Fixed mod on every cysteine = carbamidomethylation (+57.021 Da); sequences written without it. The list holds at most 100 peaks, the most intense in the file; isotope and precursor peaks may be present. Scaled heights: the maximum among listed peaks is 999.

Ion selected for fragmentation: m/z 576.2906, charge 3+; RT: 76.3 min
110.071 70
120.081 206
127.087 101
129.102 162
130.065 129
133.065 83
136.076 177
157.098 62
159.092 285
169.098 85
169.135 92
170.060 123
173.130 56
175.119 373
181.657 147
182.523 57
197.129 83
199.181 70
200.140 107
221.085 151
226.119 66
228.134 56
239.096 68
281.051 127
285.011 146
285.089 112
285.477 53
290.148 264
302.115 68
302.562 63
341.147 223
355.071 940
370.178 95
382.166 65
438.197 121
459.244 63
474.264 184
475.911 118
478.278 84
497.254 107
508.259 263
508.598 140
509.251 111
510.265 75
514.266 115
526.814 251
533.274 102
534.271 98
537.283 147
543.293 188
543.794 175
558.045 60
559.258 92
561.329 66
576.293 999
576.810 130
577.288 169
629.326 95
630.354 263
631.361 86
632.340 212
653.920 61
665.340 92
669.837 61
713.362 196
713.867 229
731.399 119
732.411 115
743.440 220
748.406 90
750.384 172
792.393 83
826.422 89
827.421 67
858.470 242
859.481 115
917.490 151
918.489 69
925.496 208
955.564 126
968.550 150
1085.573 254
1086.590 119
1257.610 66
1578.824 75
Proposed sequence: FGPPAGDPAWVVKDDR [0.99]
Molecular formula: C79H115N21O23
Calculated mass: 1725.8475 Da
Share of listed intensity explained: 40%
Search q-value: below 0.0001
Protein match: Phosphoribosylamine--glycine ligase (purD, P9WHM9)
Protein positions: 136-151
Species: Mycobacterium tuberculosis
Neutral mass: 1725.850 Da
Peak identities: 120.081: imm(F), 159.092: imm(W), 175.119: y1, 226.119: int PAG, 290.148: y2, 341.147: int PAGD, 438.197: int PPAGD, 459.244: y7 2+, 475.911: y13 3+, 508.259: y14 3+, 508.598: y14 3+ 13C, 509.251: b6-H2O, 533.274: y4, 543.293: y9 2+, 543.794: y9 2+ 13C, 576.293: parent 3+, 629.326: y11 2+, 632.340: y5, 713.362: y13 2+, 713.867: y13 2+ 13C, 731.399: y6, 917.490: y7, 918.489: y7 13C, 1085.573: y9, 1257.610: y11

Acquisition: Sample organism: Mycobacterium tuberculosis H37Rv. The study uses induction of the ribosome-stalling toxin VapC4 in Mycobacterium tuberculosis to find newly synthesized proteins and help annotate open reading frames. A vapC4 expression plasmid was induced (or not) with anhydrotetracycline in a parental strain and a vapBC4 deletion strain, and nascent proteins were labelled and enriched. Cleaved with trypsin. The measurements were made on Orbitrap Eclipse.